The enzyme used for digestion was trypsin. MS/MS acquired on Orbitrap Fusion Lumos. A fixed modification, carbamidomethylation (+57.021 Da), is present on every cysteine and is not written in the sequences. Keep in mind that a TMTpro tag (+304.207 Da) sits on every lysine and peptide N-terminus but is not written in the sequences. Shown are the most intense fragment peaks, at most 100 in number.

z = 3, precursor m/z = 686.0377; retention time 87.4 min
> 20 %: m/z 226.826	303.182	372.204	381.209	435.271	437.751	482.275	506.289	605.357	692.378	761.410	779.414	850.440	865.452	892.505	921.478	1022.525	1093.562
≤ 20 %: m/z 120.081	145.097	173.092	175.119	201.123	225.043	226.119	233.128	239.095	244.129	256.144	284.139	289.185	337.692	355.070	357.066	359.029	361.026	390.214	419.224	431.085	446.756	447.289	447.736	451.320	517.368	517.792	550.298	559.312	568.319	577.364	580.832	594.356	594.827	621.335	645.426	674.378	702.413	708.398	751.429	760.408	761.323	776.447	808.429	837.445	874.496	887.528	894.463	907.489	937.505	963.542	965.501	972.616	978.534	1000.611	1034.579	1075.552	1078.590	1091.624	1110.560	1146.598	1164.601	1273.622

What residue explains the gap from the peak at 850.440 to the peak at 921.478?
Peak-to-peak difference 71.038; matches alanine (A), residue mass 71.037.

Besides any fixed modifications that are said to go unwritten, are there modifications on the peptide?
No reportable modification.

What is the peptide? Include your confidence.
SNVSSLAATAASAADLFR [99%]

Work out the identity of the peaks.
[(175.119, "y1+"), (435.271, "y3+"), (550.298, "y4+"), (621.335, "y5+"), (850.440, "y8+"), (921.478, "y9+"), (1022.525, "y10+"), (1093.562, "y11+"), (1164.601, "y12+"), (506.289, "b2+"), (605.357, "b3+"), (779.414, "b5+"), (892.505, "b6+"), (963.542, "b7+"), (1034.579, "b8+"), (1075.552, "y11-H2O+"), (1146.598, "y12-H2O+"), (674.378, "b4-H2O+"), (761.410, "b5-H2O+"), (874.496, "b6-H2O+"), (577.364, "a3+"), (751.429, "a5+"), (145.097, "internal AT-CO"), (173.092, "internal AT"), (201.123, "internal SL"), (226.119, "internal AAT-H2O"), (244.129, "internal AAT"), (120.081, "Imm-F")]
Probable second peptide in the scan: AAFNEGAILGSVVNFSR [z=3] - b2+ 447.289, b3+ 594.356, b4+ 708.398, y7+ 808.429, b5+ 837.445, y8+ 865.452, b6+ 894.463, b7+ 965.501, y9+ 978.534, b8+ 1078.590, y10+ 1091.624